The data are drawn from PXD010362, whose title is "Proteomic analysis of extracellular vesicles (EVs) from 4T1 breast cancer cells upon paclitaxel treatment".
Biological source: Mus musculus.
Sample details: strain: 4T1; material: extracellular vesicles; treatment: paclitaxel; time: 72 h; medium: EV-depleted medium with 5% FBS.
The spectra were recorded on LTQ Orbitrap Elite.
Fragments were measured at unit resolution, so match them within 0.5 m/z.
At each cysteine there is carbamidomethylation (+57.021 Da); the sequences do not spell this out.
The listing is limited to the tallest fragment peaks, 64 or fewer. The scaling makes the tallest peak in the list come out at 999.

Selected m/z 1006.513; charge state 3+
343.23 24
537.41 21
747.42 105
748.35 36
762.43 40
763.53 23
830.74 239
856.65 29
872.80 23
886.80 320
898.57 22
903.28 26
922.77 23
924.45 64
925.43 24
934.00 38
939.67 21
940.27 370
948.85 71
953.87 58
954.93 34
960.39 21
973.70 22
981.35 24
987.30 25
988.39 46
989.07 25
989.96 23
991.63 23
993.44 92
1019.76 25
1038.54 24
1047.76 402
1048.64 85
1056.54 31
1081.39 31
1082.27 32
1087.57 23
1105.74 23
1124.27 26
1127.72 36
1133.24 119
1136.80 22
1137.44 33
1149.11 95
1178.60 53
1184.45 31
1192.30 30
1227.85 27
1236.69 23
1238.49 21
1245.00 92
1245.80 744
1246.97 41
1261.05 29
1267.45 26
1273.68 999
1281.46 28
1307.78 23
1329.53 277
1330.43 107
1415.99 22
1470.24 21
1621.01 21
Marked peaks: no ion series assigned
Candidate peptides: unknown
Neutral mass: 3016.517 Da